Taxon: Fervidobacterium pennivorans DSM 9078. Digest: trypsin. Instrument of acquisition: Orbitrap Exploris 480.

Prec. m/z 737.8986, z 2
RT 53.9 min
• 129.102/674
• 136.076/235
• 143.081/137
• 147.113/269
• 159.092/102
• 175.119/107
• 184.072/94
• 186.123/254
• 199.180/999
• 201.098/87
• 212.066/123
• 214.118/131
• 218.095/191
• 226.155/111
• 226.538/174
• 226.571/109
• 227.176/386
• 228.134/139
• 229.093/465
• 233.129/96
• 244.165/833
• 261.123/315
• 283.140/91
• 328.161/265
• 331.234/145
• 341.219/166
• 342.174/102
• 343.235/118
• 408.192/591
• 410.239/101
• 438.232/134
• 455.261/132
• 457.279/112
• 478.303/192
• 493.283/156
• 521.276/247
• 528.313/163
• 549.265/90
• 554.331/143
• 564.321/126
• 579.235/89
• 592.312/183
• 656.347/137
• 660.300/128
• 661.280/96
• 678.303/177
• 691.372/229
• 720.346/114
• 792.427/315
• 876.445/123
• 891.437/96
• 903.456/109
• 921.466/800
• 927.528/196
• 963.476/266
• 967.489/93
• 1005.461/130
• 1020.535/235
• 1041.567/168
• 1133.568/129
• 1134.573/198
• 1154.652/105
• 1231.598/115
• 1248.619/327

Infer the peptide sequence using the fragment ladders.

The neutral mass of the precursor (m/z 737.8986, 2+) is 1473.783 Da.

y series, C-terminal end first, starting from the mass of water plus a proton (19.018):
y1 147.113: +128.095 = K
y2 244.165: +97.052 = P
y3 343.235: +99.070 = V
y4 457.279: +114.044 = N
y5 528.313: +71.034 = A
y6 691.372: +163.059 = Y
y7 792.427: +101.055 = T
y8 921.466: +129.039 = E
y9 1020.535: +99.069 = V
y10 1134.573: +114.038 = N
y11 1248.619: +114.046 = N
Gap from the last y ion to MH+: 226.17 = perhaps L/I + L/I

Stepping through the b ions from the N-terminus, beginning from a proton (1.007):
b2 227.176: +226.169 = perhaps L/I + L/I
b3 341.219: +114.043 = N
b4 455.261: +114.042 = N
b5 554.331: +99.070 = V

Combined: [226.169 Da]NNVETYANVPK. These steps give only the mass of each gap.

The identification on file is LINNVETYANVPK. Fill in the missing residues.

The gap of 226.169 is LI, calculated 226.168.
Total: 1473.783 Da calculated, 1473.783 Da from the precursor.

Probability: 99%
Peak assignments:
147.11 y1
244.17 y2
343.24 y3
457.28 y4
528.31 y5
691.37 y6
792.43 y7
921.47 y8
1020.54 y9
1134.57 y10
1248.62 y11
227.18 b2
341.22 b3
455.26 b4
554.33 b5
129.10 y1-H2O
226.16 y2-H2O
903.46 y8-H2O
1231.60 y11-NH3
438.23 b4-NH3
199.18 a2
186.12 internal NV-CO
201.10 internal NN-CO
214.12 internal NV
228.13 internal IN
229.09 internal NN
328.16 internal NNV
342.17 internal INN
136.08 immonium Y